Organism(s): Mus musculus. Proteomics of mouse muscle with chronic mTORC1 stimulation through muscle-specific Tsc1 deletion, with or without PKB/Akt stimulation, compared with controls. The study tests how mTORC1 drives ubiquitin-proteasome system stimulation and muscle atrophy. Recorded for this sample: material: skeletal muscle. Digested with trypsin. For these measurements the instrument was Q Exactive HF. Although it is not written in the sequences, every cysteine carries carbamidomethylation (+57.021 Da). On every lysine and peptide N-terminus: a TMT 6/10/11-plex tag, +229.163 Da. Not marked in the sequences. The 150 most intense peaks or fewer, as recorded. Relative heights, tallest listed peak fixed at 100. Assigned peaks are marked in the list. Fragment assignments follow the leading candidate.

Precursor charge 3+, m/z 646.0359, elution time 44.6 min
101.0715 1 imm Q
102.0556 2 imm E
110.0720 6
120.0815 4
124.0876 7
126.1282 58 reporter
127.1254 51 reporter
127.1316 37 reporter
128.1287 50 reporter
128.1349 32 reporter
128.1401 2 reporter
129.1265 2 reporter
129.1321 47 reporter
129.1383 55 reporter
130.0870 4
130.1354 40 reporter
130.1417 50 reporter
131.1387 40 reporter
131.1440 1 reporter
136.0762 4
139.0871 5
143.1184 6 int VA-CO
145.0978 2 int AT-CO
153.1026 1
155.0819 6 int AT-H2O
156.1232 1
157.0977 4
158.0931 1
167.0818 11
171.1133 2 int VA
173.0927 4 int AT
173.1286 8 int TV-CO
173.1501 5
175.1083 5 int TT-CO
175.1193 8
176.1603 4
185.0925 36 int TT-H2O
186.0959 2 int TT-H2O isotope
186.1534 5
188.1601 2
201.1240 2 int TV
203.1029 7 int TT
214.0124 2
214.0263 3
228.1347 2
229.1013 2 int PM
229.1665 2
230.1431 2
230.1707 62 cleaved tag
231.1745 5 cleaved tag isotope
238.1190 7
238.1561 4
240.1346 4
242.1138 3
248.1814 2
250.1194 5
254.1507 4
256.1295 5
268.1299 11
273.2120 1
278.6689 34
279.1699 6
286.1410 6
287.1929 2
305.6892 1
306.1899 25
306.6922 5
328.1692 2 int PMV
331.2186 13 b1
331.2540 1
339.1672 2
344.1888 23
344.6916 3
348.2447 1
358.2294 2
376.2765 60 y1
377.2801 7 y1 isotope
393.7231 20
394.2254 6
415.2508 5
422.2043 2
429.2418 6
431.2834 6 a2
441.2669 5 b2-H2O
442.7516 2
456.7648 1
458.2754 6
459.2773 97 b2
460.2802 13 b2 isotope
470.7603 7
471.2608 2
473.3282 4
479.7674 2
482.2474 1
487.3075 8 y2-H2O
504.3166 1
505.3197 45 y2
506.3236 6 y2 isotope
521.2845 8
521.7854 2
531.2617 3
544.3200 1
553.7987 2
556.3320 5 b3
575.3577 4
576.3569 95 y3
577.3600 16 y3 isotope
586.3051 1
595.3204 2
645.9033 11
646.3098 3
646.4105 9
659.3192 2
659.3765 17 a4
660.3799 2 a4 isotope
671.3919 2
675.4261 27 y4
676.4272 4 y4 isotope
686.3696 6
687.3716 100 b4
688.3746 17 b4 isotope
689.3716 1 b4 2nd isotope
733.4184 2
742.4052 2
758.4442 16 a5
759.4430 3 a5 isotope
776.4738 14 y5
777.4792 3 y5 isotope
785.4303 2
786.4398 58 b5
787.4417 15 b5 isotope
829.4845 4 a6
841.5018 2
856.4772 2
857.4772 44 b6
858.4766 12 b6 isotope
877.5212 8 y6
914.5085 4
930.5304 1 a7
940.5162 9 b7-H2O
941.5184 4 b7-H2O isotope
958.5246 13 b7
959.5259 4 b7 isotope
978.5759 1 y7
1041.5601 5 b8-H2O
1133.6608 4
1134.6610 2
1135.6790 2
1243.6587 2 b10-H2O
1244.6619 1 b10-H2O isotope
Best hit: TQPMVATTTTVAEK (0.99)
Mods: only the fixed ones | Error: +5.5 ppm | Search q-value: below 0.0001 | Neutral mass: 1935.086 Da | Residues the ladder does not order: none